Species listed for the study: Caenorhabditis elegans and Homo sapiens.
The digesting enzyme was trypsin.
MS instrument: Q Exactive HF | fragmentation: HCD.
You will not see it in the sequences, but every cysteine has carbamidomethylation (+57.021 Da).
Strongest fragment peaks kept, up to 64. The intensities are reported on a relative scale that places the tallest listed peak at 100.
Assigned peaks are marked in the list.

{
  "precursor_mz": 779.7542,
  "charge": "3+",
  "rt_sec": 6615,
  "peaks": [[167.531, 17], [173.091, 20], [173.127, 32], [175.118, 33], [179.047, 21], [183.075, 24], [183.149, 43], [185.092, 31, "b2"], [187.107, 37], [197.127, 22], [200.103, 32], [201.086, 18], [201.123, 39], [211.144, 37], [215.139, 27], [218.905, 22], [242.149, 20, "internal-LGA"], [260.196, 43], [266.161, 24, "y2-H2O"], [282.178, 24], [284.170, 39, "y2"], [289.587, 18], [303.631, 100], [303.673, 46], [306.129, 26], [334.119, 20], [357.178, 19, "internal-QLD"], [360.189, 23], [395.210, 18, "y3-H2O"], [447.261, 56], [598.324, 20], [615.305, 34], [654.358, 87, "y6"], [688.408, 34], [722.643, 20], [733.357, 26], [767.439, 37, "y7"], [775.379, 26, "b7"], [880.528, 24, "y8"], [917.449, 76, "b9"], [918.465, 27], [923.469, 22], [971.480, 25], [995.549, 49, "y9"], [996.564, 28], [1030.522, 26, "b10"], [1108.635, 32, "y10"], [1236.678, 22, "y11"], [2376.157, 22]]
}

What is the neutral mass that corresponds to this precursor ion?
It is 2336.241 Da, since (m/z − 1.00728) × 3 gives that value.

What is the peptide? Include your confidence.
1) PSPDHIQAAIAQLDLLGALEHK | secure

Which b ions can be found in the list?
b2, b7, b9 and b10.

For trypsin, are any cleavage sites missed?
No, none.

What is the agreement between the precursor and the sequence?
The calculated m/z comes out at 779.7569, for an error of -3.5 ppm.

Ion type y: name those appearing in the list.
y2, y6, y7, y8, y9, y10 and y11.